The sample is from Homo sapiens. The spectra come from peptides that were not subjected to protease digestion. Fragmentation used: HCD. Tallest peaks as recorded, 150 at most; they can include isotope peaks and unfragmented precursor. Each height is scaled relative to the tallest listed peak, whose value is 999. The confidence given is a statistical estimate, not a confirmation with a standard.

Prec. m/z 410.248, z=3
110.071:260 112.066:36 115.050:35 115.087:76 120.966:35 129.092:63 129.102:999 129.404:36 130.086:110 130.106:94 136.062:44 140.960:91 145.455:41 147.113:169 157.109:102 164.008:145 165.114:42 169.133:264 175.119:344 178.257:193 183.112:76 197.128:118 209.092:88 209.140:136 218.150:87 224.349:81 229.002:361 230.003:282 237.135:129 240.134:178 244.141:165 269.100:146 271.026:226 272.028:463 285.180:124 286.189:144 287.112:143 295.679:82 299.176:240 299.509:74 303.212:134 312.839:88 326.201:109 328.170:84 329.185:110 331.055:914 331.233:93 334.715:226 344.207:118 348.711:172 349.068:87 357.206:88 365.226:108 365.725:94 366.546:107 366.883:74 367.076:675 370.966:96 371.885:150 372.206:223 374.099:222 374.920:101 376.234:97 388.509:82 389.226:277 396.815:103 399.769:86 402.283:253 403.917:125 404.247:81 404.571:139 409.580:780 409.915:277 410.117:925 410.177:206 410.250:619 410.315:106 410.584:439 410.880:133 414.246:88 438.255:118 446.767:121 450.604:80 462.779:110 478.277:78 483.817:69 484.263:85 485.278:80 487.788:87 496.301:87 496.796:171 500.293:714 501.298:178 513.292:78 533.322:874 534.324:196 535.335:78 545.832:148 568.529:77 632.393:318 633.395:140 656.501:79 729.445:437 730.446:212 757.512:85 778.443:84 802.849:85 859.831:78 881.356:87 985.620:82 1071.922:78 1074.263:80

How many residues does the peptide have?
10 residues long.

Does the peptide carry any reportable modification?
Negative.

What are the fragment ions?
157.109: y1-H2O, 175.119: y1, 244.141: b2, 286.189: y2-NH3, 299.176: b5^2+, 303.212: y2, 328.170: internal PVM, 344.207: a3, 348.711: b6^2+, 365.226: y6^2+, 365.725: y6^2+ isotope, 402.283: y3, 404.571: precursor-NH3^3+, 410.250: precursor^3+, 410.584: precursor^3+ isotope, 500.293: b4, 501.298: b4 isotope, 533.322: y4, 534.324: y4 isotope, 632.393: y5, 633.395: y5 isotope, 729.445: y6, 730.446: y6 isotope

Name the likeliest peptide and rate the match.
RSQKPVMVKR
Estimated confidence: firm, 99%

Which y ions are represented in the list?
y1, y2, y3, y4, y5 and y6.

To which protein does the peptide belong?
Large ribosomal subunit protein eL28 (RPL28, P46779), residues 119 to 128.

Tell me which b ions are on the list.
b2, b4, b5 and b6.

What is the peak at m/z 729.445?
mz=729.445; ion=y6; description=the last 6 residues (PVMVKR), charge 1+